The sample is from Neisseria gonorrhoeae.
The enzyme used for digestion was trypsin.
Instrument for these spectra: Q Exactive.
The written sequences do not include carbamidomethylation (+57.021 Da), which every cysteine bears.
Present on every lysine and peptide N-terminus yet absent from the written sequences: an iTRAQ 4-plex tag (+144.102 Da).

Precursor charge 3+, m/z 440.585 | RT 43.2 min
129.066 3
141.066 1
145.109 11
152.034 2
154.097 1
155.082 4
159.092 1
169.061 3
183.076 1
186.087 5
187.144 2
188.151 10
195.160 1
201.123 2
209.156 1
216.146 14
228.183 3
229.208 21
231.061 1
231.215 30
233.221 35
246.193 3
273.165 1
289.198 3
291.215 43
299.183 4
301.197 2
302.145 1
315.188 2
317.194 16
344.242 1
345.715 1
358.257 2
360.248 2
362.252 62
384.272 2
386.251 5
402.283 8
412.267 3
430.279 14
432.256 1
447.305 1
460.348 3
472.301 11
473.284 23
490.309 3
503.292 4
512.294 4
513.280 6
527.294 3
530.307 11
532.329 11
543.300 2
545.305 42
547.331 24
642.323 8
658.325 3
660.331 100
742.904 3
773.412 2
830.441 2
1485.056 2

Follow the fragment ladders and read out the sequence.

Precursor m/z = 440.585, charge = 3+, neutral mass = 1318.733 Da.

Take water plus a proton (19.018) as the start and read the y series from the C-terminus:
y1 291.215: +272.197 = K(+144.10)
y2 362.252: +71.037 = A
y3 490.309: +128.057 = Q
y4 547.331: +57.022 = G
From the end of the y ladder to the whole peptide (MH+): 772.41 = a gap (residues unknown)

We read the b series from the N-terminus, starting from a proton (1.007):
b1 216.146: +215.139 = A with the terminal +144.10
b2 317.194: +101.048 = T
b3 430.279: +113.085 = L/I
b4 545.305: +115.026 = D
b5 660.331: +115.026 = D
b6 773.412: +113.081 = L/I
b7 830.441: +57.029 = G
Delta mass, final b ion to full peptide (MH+ minus water): 471.29 = a gap (residues unknown)

Answer: the peptide is ATLDDLGQAK, with calculated mass 1318.734 Da. The mass differences alone cannot distinguish L from I.

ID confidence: 99%
Fragment matches:
- tag ion, 145.109
- int GQ, 186.087
- a1, 188.151
- b1, 216.146
- int DD, 231.061
- a2, 289.198
- y1, 291.215
- b2-H2O, 299.183
- b2, 317.194
- y2-H2O, 344.242
- y2, 362.252
- a3, 402.283
- b3-H2O, 412.267
- b3, 430.279
- y3-H2O, 472.301
- y3-NH3, 473.284
- y3, 490.309
- b4-H2O, 527.294
- y4-NH3, 530.307
- b4, 545.305
- y4, 547.331
- b5-H2O, 642.323
- b5, 660.331
- b6, 773.412
- b7, 830.441